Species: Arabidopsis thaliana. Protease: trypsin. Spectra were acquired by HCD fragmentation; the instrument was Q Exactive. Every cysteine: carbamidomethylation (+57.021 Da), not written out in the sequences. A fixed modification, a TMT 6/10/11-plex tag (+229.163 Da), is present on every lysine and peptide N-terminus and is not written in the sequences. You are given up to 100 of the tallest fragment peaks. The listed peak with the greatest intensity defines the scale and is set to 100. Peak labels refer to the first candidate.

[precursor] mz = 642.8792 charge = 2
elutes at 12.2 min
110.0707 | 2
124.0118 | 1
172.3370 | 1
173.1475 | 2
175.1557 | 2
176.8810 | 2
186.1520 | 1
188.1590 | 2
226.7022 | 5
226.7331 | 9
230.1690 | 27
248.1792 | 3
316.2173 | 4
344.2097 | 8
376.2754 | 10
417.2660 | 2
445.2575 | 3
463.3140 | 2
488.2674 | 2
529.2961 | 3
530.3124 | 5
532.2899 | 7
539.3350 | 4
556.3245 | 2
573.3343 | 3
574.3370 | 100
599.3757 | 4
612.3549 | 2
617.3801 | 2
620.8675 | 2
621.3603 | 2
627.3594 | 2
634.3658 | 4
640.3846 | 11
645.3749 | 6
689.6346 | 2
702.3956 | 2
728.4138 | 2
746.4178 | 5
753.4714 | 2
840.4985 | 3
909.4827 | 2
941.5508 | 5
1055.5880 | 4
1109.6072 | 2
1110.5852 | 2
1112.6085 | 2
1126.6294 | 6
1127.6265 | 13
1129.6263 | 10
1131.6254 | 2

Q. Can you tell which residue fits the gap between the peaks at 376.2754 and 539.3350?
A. Between the peaks lies a gap of 163.0596, matching tyrosine (Y), for which the residue mass is 163.0633.

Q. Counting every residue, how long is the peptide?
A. 7 amino acid residues.

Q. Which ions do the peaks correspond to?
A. 376.2754 (y1 +K), 539.3350 (y2 +Y), 640.3846 (y3 +T), 753.4714 (y4 +I), 840.4985 (y5 +S), 941.5508 (y6 +T), 344.2097 (b1 +N), 445.2575 (b2 +T), 532.2899 (b3 +S), 645.3749 (b4 +I), 746.4178 (b5 +T), 909.4827 (b6 +Y), 627.3594 (b4-H2O), 728.4138 (b5-H2O), 316.2173 (a1), 417.2660 (a2), 617.3801 (a4), 634.3658 (parent-NH3^2+), 230.1690 (whole tag)

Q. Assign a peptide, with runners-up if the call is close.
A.
#1 NTSITYK (almost certain)

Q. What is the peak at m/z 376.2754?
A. mz=376.2754; ion=y1; description=the last residue (K), charge 1+

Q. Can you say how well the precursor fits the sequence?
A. By calculation the m/z is 642.8818, which means an error of -4.1 ppm.